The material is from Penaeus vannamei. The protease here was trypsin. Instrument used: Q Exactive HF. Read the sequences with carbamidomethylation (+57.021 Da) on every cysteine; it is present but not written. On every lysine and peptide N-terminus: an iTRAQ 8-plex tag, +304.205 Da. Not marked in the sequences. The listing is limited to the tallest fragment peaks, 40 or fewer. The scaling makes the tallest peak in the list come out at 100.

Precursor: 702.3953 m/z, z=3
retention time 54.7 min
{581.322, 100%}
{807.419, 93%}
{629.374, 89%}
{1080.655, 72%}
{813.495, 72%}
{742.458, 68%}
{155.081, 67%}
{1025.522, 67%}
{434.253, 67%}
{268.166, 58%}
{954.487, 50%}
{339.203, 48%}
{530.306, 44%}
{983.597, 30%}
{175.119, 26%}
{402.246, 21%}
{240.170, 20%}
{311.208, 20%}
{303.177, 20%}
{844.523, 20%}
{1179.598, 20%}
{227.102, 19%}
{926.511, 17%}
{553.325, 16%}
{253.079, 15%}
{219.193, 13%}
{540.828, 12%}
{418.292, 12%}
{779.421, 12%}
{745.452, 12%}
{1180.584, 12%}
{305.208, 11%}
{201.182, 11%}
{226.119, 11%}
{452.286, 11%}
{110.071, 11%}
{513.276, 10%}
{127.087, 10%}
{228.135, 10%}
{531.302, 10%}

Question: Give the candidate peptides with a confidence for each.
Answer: EFPEFAPGLAIVQVGAR (0.99)

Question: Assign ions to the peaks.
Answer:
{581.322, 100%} b2
{807.419, 93%} b4
{629.374, 89%} y6
{1080.655, 72%} y11
{813.495, 72%} y8
{742.458, 68%} y7
{155.081, 67%} int. PG
{1025.522, 67%} b6
{434.253, 67%} b1
{268.166, 58%} int. PGL
{954.487, 50%} b5
{339.203, 48%} int. APGL
{530.306, 44%} y5
{983.597, 30%} y10
{175.119, 26%} y1
{402.246, 21%} y4
{240.170, 20%} ?
{311.208, 20%} ?
{303.177, 20%} y3
{844.523, 20%} ?
{1179.598, 20%} b8
{227.102, 19%} int. PE
{926.511, 17%} ?
{553.325, 16%} a2
{253.079, 15%} ?
{219.193, 13%} ?
{540.828, 12%} y11^2
{418.292, 12%} ?
{779.421, 12%} a4
{745.452, 12%} ?
{1180.584, 12%} ?
{305.208, 11%} ?
{201.182, 11%} ?
{226.119, 11%} int. APG
{452.286, 11%} int. PGLAI
{110.071, 11%} ?
{513.276, 10%} y5-17
{127.087, 10%} int. PG-28
{228.135, 10%} int. VQ
{531.302, 10%} ?

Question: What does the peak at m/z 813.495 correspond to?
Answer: m/z 813.495 is due to y8, that is, the last 8 residues (AIVQVGAR), charge 1+.

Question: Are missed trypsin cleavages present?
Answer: Missed cleavages: none.